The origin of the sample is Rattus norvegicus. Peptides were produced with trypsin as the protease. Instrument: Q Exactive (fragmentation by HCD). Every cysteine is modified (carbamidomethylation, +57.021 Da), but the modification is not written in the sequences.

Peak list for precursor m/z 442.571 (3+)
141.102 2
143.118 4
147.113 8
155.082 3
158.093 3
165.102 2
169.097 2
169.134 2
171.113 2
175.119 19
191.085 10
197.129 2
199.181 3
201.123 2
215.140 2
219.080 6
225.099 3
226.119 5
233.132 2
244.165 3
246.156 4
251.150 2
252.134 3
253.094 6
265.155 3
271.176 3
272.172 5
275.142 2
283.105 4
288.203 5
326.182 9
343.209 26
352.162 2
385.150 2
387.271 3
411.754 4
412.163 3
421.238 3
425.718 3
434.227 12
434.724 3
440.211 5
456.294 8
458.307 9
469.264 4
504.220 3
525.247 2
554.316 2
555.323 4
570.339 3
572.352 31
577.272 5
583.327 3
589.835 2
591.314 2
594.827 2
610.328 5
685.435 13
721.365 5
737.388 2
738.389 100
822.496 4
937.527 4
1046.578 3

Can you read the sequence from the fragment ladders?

The precursor at m/z 442.571 with charge 3+ has a neutral mass of 1324.691 Da.

The y ladder begins at 19.018 (water plus a proton) and is read from the C-terminus:
y1 175.119: +156.101 = R
y2 288.203: +113.084 = L/I
y3 387.271: +99.068 = V
y4 458.307: +71.036 = A
y5 572.352: +114.045 = N
y6 685.435: +113.083 = L/I
y7 822.496: +137.061 = H
y8 937.527: +115.031 = D
From the final y ion to the whole peptide (MH+): 388.17 = a gap, not read here

So far the sequence reads [388.17]DHLNAVLR, with masses in place of the unread parts. Read L as L or I.

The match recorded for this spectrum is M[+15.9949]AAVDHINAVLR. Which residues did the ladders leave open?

388.17 Da is M[+15.9949]AAV, whose residues add up to 388.178.
Peptide mass: 1324.692 Da (calculated).

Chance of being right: 99%
Peaks accounted for: 155.082 b2-CH4SO; 158.093 y1-NH3; 175.119 y1; 191.085 a2; 219.080 b2; 226.119 b3-CH4SO; 271.176 y2-NH3; 288.203 y2; 352.162 internal VDH; 387.271 y3; 411.754 y7 2+; 421.238 parent-CH4SO 3+; 440.211 b5-CH4SO; 458.307 y4; 469.264 y8 2+; 554.316 y10 2+; 555.323 y5-NH3; 572.352 y5; 577.272 b6-CH4SO; 589.835 y11 2+; 685.435 y6; 822.496 y7; 937.527 y8